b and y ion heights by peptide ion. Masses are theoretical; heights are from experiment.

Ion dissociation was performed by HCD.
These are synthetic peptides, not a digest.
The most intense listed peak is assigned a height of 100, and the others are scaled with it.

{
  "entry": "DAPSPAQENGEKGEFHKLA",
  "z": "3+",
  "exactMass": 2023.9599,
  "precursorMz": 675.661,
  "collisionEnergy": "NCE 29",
  "peaks": [
  {"mz": 919.96, "intensity": 32, "ann": "y17++"},
  {"mz": 871.43, "intensity": 28, "ann": "y16++"},
  {"mz": 827.91, "intensity": 100, "ann": "y15++"},
  {"mz": 801.43, "intensity": 6, "ann": "y7+"},
  {"mz": 779.39, "intensity": 16, "ann": "y14++"},
  {"mz": 743.87, "intensity": 9, "ann": "y13++"},
  {"mz": 615.32, "intensity": 5, "ann": "y11++"},
  {"mz": 468.29, "intensity": 5, "ann": "y4+"},
  {"mz": 371.16, "intensity": 4, "ann": "b4+"},
  {"mz": 331.23, "intensity": 10, "ann": "y3+"},
  {"mz": 284.12, "intensity": 6, "ann": "b3+"},
  {"mz": 203.14, "intensity": 5, "ann": "y2+"},
  {"mz": 187.07, "intensity": 14, "ann": "b2+"}
]
}

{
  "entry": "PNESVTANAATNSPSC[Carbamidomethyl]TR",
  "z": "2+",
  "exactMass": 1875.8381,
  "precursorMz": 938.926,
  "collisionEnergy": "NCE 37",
  "peaks": [
  {"mz": 1665.75, "intensity": 8, "ann": "y16+"},
  {"mz": 1536.71, "intensity": 15, "ann": "y15+"},
  {"mz": 1449.68, "intensity": 25, "ann": "y14+"},
  {"mz": 1350.61, "intensity": 100, "ann": "y13+"},
  {"mz": 1249.56, "intensity": 54, "ann": "y12+"},
  {"mz": 1178.52, "intensity": 62, "ann": "y11+"},
  {"mz": 1064.48, "intensity": 42, "ann": "y10+"},
  {"mz": 993.44, "intensity": 49, "ann": "y9+"},
  {"mz": 922.40, "intensity": 32, "ann": "y8+"},
  {"mz": 821.36, "intensity": 24, "ann": "y7+"},
  {"mz": 707.31, "intensity": 34, "ann": "y6+"},
  {"mz": 620.28, "intensity": 42, "ann": "y5+"},
  {"mz": 428.18, "intensity": 43, "ann": "b4+"},
  {"mz": 341.15, "intensity": 81, "ann": "b3+"},
  {"mz": 276.17, "intensity": 13, "ann": "y2+"},
  {"mz": 212.10, "intensity": 88, "ann": "b2+"},
  {"mz": 175.12, "intensity": 20, "ann": "y1+"}
]
}

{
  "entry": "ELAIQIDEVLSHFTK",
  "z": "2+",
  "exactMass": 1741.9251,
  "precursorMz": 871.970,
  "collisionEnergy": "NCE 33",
  "peaks": [
  {"mz": 1500.81, "intensity": 6, "ann": "y13+"},
  {"mz": 1495.78, "intensity": 1, "ann": "b13+"},
  {"mz": 1429.77, "intensity": 9, "ann": "y12+"},
  {"mz": 1316.68, "intensity": 40, "ann": "y11+"},
  {"mz": 1211.65, "intensity": 1, "ann": "b11+"},
  {"mz": 1188.63, "intensity": 50, "ann": "y10+"},
  {"mz": 1075.54, "intensity": 53, "ann": "y9+"},
  {"mz": 1011.54, "intensity": 1, "ann": "b9+"},
  {"mz": 960.51, "intensity": 16, "ann": "y8+"},
  {"mz": 912.47, "intensity": 2, "ann": "b8+"},
  {"mz": 831.47, "intensity": 13, "ann": "y7+"},
  {"mz": 807.45, "intensity": 2, "ann": "y14++"},
  {"mz": 783.42, "intensity": 1, "ann": "b7+"},
  {"mz": 750.91, "intensity": 9, "ann": "y13++"},
  {"mz": 748.39, "intensity": 1, "ann": "b13++"},
  {"mz": 732.40, "intensity": 23, "ann": "y6+"},
  {"mz": 715.39, "intensity": 10, "ann": "y12++"},
  {"mz": 668.40, "intensity": 4, "ann": "b6+"},
  {"mz": 658.85, "intensity": 8, "ann": "y11++"},
  {"mz": 619.32, "intensity": 33, "ann": "y5+"},
  {"mz": 594.82, "intensity": 2, "ann": "y10++"},
  {"mz": 555.31, "intensity": 13, "ann": "b5+"},
  {"mz": 532.29, "intensity": 23, "ann": "y4+"},
  {"mz": 427.26, "intensity": 16, "ann": "b4+"},
  {"mz": 395.23, "intensity": 15, "ann": "y3+"},
  {"mz": 314.17, "intensity": 100, "ann": "b3+"},
  {"mz": 248.16, "intensity": 11, "ann": "y2+"},
  {"mz": 243.13, "intensity": 56, "ann": "b2+"},
  {"mz": 147.11, "intensity": 8, "ann": "y1+"}
]
}

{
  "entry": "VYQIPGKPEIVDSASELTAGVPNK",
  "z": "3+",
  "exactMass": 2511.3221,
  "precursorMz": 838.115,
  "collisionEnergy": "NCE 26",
  "peaks": [
  {"mz": 1726.89, "intensity": 3, "ann": "y17+"},
  {"mz": 1713.87, "intensity": 1, "ann": "b16+"},
  {"mz": 1584.83, "intensity": 1, "ann": "b15+"},
  {"mz": 1497.79, "intensity": 2, "ann": "b14+"},
  {"mz": 1426.76, "intensity": 1, "ann": "b13+"},
  {"mz": 1387.71, "intensity": 3, "ann": "y14+"},
  {"mz": 1339.73, "intensity": 2, "ann": "b12+"},
  {"mz": 1288.64, "intensity": 8, "ann": "y13+"},
  {"mz": 1224.70, "intensity": 3, "ann": "b11+"},
  {"mz": 1207.13, "intensity": 1, "ann": "y23++"},
  {"mz": 1173.61, "intensity": 4, "ann": "y12+"},
  {"mz": 1126.59, "intensity": 4, "ann": "b22++"},
  {"mz": 1125.63, "intensity": 9, "ann": "b10+"},
  {"mz": 1125.60, "intensity": 9, "ann": "y22++"},
  {"mz": 1086.58, "intensity": 5, "ann": "y11+"},
  {"mz": 1078.07, "intensity": 2, "ann": "b21++"},
  {"mz": 1061.57, "intensity": 12, "ann": "y21++"},
  {"mz": 1028.53, "intensity": 7, "ann": "b20++"},
  {"mz": 1015.54, "intensity": 21, "ann": "y10+"},
  {"mz": 1012.55, "intensity": 2, "ann": "b9+"},
  {"mz": 1005.03, "intensity": 63, "ann": "y20++"},
  {"mz": 1000.02, "intensity": 1, "ann": "b19++"},
  {"mz": 964.50, "intensity": 3, "ann": "b18++"},
  {"mz": 956.50, "intensity": 4, "ann": "y19++"},
  {"mz": 928.51, "intensity": 9, "ann": "y9+"},
  {"mz": 927.99, "intensity": 1, "ann": "y18++"},
  {"mz": 913.98, "intensity": 4, "ann": "b17++"},
  {"mz": 863.95, "intensity": 2, "ann": "y17++"},
  {"mz": 857.44, "intensity": 5, "ann": "b16++"},
  {"mz": 799.47, "intensity": 15, "ann": "y8+"},
  {"mz": 792.92, "intensity": 2, "ann": "b15++"},
  {"mz": 786.45, "intensity": 1, "ann": "b7+"},
  {"mz": 749.40, "intensity": 3, "ann": "b14++"},
  {"mz": 713.88, "intensity": 2, "ann": "b13++"},
  {"mz": 686.38, "intensity": 23, "ann": "y7+"},
  {"mz": 670.37, "intensity": 2, "ann": "b12++"},
  {"mz": 658.36, "intensity": 1, "ann": "b6+"},
  {"mz": 612.85, "intensity": 1, "ann": "b11++"},
  {"mz": 601.33, "intensity": 2, "ann": "b5+"},
  {"mz": 585.34, "intensity": 14, "ann": "y6+"},
  {"mz": 563.32, "intensity": 1, "ann": "b10++"},
  {"mz": 514.30, "intensity": 18, "ann": "y5+"},
  {"mz": 506.78, "intensity": 1, "ann": "b9++"},
  {"mz": 504.28, "intensity": 24, "ann": "b4+"},
  {"mz": 457.28, "intensity": 11, "ann": "y4+"},
  {"mz": 391.20, "intensity": 77, "ann": "b3+"},
  {"mz": 358.21, "intensity": 100, "ann": "y3+"},
  {"mz": 263.14, "intensity": 11, "ann": "b2+"},
  {"mz": 261.16, "intensity": 5, "ann": "y2+"},
  {"mz": 147.11, "intensity": 3, "ann": "y1+"}
]
}

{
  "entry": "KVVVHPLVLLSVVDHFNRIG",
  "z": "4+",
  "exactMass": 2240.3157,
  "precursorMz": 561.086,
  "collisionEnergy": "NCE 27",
  "peaks": [
  {"mz": 1143.59, "intensity": 2, "ann": "y10+"},
  {"mz": 957.49, "intensity": 3, "ann": "y8+"},
  {"mz": 908.52, "intensity": 3, "ann": "y16++"},
  {"mz": 858.42, "intensity": 8, "ann": "y7+"},
  {"mz": 839.99, "intensity": 22, "ann": "y15++"},
  {"mz": 791.46, "intensity": 7, "ann": "y14++"},
  {"mz": 749.97, "intensity": 5, "ann": "b14++"},
  {"mz": 743.39, "intensity": 5, "ann": "y6+"},
  {"mz": 734.92, "intensity": 49, "ann": "y13++"},
  {"mz": 705.08, "intensity": 48, "ann": "y19+++"},
  {"mz": 685.38, "intensity": 30, "ann": "y12++"},
  {"mz": 672.06, "intensity": 35, "ann": "y18+++"},
  {"mz": 628.84, "intensity": 26, "ann": "y11++"},
  {"mz": 606.34, "intensity": 14, "ann": "y5+"},
  {"mz": 606.01, "intensity": 11, "ann": "y16+++"},
  {"mz": 593.39, "intensity": 5, "ann": "b11++"},
  {"mz": 572.30, "intensity": 19, "ann": "y10++"},
  {"mz": 563.37, "intensity": 38, "ann": "b5+"},
  {"mz": 560.33, "intensity": 100, "ann": "y15+++"},
  {"mz": 549.87, "intensity": 5, "ann": "b10++"},
  {"mz": 546.00, "intensity": 5, "ann": "b15+++"},
  {"mz": 528.78, "intensity": 2, "ann": "y9++"},
  {"mz": 493.33, "intensity": 6, "ann": "b9++"},
  {"mz": 479.25, "intensity": 4, "ann": "y8++"},
  {"mz": 459.27, "intensity": 5, "ann": "y4+"},
  {"mz": 436.79, "intensity": 14, "ann": "b8++"},
  {"mz": 429.71, "intensity": 5, "ann": "y7++"},
  {"mz": 426.31, "intensity": 3, "ann": "b4+"},
  {"mz": 387.26, "intensity": 18, "ann": "b7++"},
  {"mz": 372.20, "intensity": 14, "ann": "y6++"},
  {"mz": 330.71, "intensity": 3, "ann": "b6++"},
  {"mz": 327.24, "intensity": 1, "ann": "b3+"},
  {"mz": 282.19, "intensity": 7, "ann": "b5++"},
  {"mz": 228.17, "intensity": 2, "ann": "b2+"},
  {"mz": 189.12, "intensity": 7, "ann": "y2+"}
]
}

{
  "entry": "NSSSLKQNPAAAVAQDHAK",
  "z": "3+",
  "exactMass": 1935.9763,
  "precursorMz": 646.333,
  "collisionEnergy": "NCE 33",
  "peaks": [
  {"mz": 1078.56, "intensity": 11, "ann": "y11+"},
  {"mz": 981.51, "intensity": 14, "ann": "y10+"},
  {"mz": 910.47, "intensity": 100, "ann": "y9+"},
  {"mz": 860.42, "intensity": 31, "ann": "b17++"},
  {"mz": 859.43, "intensity": 76, "ann": "b8+"},
  {"mz": 839.44, "intensity": 63, "ann": "y8+"},
  {"mz": 768.40, "intensity": 57, "ann": "y7+"},
  {"mz": 745.38, "intensity": 12, "ann": "b7+"},
  {"mz": 670.35, "intensity": 22, "ann": "b14++"},
  {"mz": 669.33, "intensity": 94, "ann": "y6+"},
  {"mz": 598.29, "intensity": 30, "ann": "y5+"},
  {"mz": 585.30, "intensity": 42, "ann": "b12++"},
  {"mz": 549.78, "intensity": 19, "ann": "b11++"},
  {"mz": 514.26, "intensity": 18, "ann": "b10++"},
  {"mz": 478.74, "intensity": 24, "ann": "b9++"},
  {"mz": 470.24, "intensity": 31, "ann": "y4+"},
  {"mz": 430.22, "intensity": 22, "ann": "b8++"},
  {"mz": 355.21, "intensity": 25, "ann": "y3+"},
  {"mz": 202.08, "intensity": 35, "ann": "b2+"},
  {"mz": 147.11, "intensity": 15, "ann": "y1+"}
]
}